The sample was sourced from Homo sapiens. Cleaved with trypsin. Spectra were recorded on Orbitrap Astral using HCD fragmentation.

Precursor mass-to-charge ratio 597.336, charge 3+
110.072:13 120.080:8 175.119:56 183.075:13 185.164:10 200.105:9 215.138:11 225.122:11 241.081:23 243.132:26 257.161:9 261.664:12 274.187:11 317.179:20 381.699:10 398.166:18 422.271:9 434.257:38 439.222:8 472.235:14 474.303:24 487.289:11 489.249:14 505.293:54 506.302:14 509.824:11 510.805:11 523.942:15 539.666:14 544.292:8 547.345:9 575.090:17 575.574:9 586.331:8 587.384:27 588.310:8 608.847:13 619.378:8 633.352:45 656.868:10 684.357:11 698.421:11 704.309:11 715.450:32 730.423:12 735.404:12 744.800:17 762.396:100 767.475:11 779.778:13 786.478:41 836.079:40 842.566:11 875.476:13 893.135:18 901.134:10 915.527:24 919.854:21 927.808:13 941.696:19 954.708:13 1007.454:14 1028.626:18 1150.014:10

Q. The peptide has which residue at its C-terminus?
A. The residue is arginine (R).

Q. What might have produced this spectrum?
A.
#1 (+304.21)-EAQELEAQLSLVR - 99%

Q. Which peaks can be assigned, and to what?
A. 175.119: y1+ | 274.187: y2+ | 474.303: y4+ | 587.384: y5+ | 715.450: y6+ | 786.478: y7+ | 915.527: y8+ | 434.257: b1+ | 505.293: b2+ | 633.352: b3+ | 762.396: b4+ | 875.476: b5+ | 257.161: y2-NH3+ | 698.421: y6-NH3+ | 506.302: y9-NH3++ | 487.289: b2-H2O+ | 215.138: internal-EL-CO | 225.122: internal-EL-H2O | 243.132: internal-EL

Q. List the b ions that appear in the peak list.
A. b1, b2, b3, b4 and b5.